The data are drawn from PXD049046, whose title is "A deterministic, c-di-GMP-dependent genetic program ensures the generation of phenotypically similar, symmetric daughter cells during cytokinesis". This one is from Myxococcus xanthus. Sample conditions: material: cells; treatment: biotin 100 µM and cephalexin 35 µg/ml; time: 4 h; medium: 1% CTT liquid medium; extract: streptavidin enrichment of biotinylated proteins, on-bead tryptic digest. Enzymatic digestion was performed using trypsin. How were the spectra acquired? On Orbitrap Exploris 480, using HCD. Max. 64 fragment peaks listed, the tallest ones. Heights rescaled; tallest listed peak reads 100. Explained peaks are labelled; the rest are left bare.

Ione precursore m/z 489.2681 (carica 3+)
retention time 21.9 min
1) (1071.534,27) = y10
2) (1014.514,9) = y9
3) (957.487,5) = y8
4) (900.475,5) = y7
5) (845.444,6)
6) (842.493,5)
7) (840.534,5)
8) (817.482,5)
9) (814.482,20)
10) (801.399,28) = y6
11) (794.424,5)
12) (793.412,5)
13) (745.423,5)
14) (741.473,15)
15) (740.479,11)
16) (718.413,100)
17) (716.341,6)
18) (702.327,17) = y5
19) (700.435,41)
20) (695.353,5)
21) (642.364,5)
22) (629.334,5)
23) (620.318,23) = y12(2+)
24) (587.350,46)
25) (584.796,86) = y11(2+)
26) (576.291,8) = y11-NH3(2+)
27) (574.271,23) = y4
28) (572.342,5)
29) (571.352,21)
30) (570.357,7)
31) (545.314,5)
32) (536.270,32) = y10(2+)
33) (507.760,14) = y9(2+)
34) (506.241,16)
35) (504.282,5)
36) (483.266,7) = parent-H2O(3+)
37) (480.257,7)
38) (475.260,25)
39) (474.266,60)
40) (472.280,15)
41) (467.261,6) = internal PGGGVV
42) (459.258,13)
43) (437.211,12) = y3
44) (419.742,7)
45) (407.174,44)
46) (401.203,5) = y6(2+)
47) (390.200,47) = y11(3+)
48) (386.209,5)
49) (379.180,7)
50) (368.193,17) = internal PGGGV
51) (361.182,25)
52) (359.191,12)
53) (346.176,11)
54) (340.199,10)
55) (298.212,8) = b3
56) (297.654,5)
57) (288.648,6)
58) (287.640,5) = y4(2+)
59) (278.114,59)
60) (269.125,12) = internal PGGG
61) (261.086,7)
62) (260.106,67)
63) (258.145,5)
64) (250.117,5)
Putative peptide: LLAPGGGVVQHFDR - confident
Modifications: none
Formula: C66H104N20O18
Precursor error: -0.9 ppm
Intensity explained: 35%
Further peaks fit a co-eluting peptide: C(cam)VFVIDPK/2 at m/z 489.26, with b2 260.11, y3 359.19, b3 407.17, b4 506.24, y6 718.41, y7 817.48